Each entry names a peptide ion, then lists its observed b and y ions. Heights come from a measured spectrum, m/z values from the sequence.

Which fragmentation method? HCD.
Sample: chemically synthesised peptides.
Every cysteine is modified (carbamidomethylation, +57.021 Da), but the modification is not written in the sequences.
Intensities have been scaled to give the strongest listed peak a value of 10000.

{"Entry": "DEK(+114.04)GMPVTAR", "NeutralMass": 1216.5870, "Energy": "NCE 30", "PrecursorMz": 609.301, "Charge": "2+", "peaks": [[731.3868,10000,"y7"],[543.3250,8999,"y5"],[487.2660,2800,"y8++"],[487.2147,1899,"b3"],[674.3654,1600,"y6"],[347.2037,1000,"y3"],[675.2767,900,"b5"],[973.5248,800,"y8"],[175.1190,500,"y1"],[246.1561,400,"y2"],[544.2361,400,"b4"],[245.0768,300,"b2"],[551.7873,300,"y9++"],[446.2722,200,"y4"],[871.3978,100,"b7"]]}

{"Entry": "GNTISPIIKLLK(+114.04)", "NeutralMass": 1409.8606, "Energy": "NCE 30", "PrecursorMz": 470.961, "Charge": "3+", "peaks": [[469.8235,10000,"y7++"],[172.0717,6401,"b2"],[261.1557,6201,"y1"],[728.5029,6001,"y5"],[513.3395,4399,"y8++"],[273.1194,3501,"b3"],[615.4188,3301,"y4"],[374.2398,2600,"y2"],[841.5870,2600,"y6"],[938.6397,2400,"y7"],[1025.6718,1899,"y8"],[487.3239,1500,"y3"],[386.2034,200,"b4"],[473.2354,200,"b5"],[575.8633,200,"b11++"]]}

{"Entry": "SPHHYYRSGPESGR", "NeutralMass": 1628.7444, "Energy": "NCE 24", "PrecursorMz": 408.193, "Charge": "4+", "peaks": [[482.5605,10000,"y12+++"],[514.9114,6299,"y13+++"],[319.1725,4900,"y3"],[586.2782,3701,"y10++"],[543.2492,3301,"b9++"],[504.7465,2900,"y9++"],[654.8076,2800,"y11++"],[436.8742,2400,"y11+++"],[185.0921,1400,"b2"],[437.8670,1400,"b11+++"],[448.2150,1400,"y4"],[391.1879,1000,"y10+++"],[485.8849,1000,"b13+++"],[232.1404,900,"y2"],[230.1086,700,"b4++"],[423.2148,700,"y8++"],[459.2099,700,"b4"],[362.5019,600,"b9+++"],[322.1510,500,"b3"],[656.2969,500,"b11++"],[273.1375,400,"y5++"],[160.0899,300,"y3++"],[175.1190,300,"y1"],[394.8528,200,"b10+++"],[471.2225,200,"b7++"],[723.3371,200,"y12++"],[466.8777,100,"b12+++"],[545.2678,100,"y5"],[689.3213,100,"y7"]]}